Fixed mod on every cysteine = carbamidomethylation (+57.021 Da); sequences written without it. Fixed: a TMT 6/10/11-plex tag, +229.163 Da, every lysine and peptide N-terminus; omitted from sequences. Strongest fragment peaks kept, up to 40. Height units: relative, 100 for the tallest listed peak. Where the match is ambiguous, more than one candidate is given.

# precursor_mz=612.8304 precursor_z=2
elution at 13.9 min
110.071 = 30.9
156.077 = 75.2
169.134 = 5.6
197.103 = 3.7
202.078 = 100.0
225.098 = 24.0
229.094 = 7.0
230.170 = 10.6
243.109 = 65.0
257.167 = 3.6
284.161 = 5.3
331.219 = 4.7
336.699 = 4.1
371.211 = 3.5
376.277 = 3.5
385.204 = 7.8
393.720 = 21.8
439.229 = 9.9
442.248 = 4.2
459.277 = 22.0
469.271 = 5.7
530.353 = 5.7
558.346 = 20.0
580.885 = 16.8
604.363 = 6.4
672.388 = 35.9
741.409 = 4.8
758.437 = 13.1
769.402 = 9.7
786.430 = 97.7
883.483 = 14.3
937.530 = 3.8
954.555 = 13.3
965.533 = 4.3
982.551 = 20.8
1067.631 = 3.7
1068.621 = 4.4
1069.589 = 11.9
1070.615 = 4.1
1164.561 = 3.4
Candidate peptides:
1. TQVNNPVSH [firm, 99%]
Modifications: only the fixed ones
Formula: C49[13C]4H86N15[15N]O17
Calculated monoisotopic mass: 1223.6461 Da
Mass error: +0.1 ppm
Cleavages seen: 8 of 8
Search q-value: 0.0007
Cleavage: one end was not made by the enzyme
Residues whose order the peaks leave open: none
Assignments:
* 110.071 = immonium H
* 156.077 = y1
* 225.098 = y2-H2O
* 229.094 = int(NN)
* 230.170 = cleaved tag
* 243.109 = y2
* 284.161 = int(PVS)
* 331.219 = b1
* 439.229 = y4
* 442.248 = b2-NH3
* 459.277 = b2
* 530.353 = a3
* 558.346 = b3
* 672.388 = b4
* 758.437 = a5
* 769.402 = b5-NH3
* 786.430 = b5
* 883.483 = b6
* 954.555 = a7
* 965.533 = b7-NH3
* 982.551 = b7
* 1069.589 = b8

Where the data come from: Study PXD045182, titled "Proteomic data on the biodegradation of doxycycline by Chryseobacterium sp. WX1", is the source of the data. Derived from Chryseobacterium sp. P567. Experimental condition: strain: WX1; material: cells; time: 24 h; medium: doxycycline degradation medium. Cleaved with trypsin. MS instrument: Orbitrap Exploris 480 | fragmentation: HCD.